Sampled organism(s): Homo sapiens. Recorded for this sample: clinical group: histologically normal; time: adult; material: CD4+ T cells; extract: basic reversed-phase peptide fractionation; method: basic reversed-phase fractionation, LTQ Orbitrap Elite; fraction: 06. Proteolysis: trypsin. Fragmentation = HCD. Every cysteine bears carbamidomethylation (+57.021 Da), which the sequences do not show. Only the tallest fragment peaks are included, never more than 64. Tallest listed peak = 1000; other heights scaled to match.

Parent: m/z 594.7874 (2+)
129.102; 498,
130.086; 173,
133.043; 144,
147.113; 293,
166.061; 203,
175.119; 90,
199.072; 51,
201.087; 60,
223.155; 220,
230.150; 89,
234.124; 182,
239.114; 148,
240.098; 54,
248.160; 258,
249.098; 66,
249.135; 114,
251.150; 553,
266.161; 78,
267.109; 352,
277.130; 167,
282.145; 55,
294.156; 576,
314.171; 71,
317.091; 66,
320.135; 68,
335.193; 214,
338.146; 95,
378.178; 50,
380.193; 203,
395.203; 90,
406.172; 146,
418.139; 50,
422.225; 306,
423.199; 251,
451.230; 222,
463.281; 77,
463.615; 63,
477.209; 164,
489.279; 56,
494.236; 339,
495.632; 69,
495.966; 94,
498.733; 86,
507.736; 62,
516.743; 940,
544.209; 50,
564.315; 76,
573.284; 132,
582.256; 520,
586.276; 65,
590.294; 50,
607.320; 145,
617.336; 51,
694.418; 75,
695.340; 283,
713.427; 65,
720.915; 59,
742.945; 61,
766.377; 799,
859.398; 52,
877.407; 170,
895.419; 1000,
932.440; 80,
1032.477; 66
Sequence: [Carbamyl]-LHEAICSSTK (very high, 99%)
Modifications: carbamylation on the N-terminus | Monoisotopic mass: 1187.5605 Da | Mass error: -0.2 ppm | Cleavages seen: 9 of 9 | Protein: E3 ubiquitin-protein ligase RNF213 (RNF213, Q63HN8) | Residues: 851-860 | Species: Homo sapiens
Marked peaks:
mz,ion
129.102,a1
130.086,y1-NH3
133.043,immonium C(cam)
147.113,y1
201.087,EA internal
230.150,y2-H2O
239.114,HE-CO internal
248.160,y2
249.098,HE-H2O internal
266.161,a2
267.109,HE internal
294.156,b2
314.171,EAI internal
320.135,HEA-H2O internal
335.193,y3
338.146,HEA internal
395.203,a3
422.225,y4
423.199,b3
451.230,HEAI internal
494.236,b4
507.736,y9-H2O(2+)
516.743,y9(2+)
582.256,y5
586.276,p-NH3(2+)
607.320,b5
695.340,y6
766.377,y7
877.407,y8-H2O
895.419,y8
1032.477,y9